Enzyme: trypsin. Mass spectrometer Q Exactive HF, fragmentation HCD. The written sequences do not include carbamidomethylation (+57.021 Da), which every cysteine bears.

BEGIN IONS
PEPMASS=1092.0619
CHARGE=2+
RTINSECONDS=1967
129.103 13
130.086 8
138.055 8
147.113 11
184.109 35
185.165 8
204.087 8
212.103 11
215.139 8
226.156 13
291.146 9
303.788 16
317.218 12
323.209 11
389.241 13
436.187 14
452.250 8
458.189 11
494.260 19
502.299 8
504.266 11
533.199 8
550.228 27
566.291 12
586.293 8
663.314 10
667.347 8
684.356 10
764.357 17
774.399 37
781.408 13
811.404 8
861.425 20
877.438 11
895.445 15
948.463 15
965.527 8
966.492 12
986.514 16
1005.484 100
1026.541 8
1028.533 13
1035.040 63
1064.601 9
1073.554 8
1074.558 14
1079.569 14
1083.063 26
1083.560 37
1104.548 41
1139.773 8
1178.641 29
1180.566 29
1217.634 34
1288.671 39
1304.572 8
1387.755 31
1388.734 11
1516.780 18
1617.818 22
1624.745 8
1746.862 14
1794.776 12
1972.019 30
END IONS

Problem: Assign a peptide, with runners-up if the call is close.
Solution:
1. NPPKETEVALVGSSPTSGDVAK (99%)

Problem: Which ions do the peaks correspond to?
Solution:
ion	m/z
y1+	147.113
y3+	317.218
y8+	774.399
y9+	861.425
y10+	948.463
y11+	1005.484
y12+	1104.548
y13+	1217.634
y14+	1288.671
y15+	1387.755
y16+	1516.780
y17+	1617.818
y18+	1746.862
y20+	1972.019
y20++	986.514
y21++	1035.040
b2+	212.103
b5+	566.291
b6+	667.347
b8+	895.445
b9+	966.492
b10+	1079.569
b11+	1178.641
y1-H2O+	129.103
y1-NH3+	130.086
y21-NH3++	1026.541
b3-H2O+	291.146
b8-H2O+	877.438
a2+	184.109
precursor-H2O++	1083.063
precursor-NH3++	1083.560
internal PK	226.156
internal PPK	323.209
internal PPKE	452.250
internal PTSGD	458.189
internal PKETEV	684.356

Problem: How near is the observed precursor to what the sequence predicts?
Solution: The theoretical m/z is 1092.0631, which gives an error of -1.1 ppm.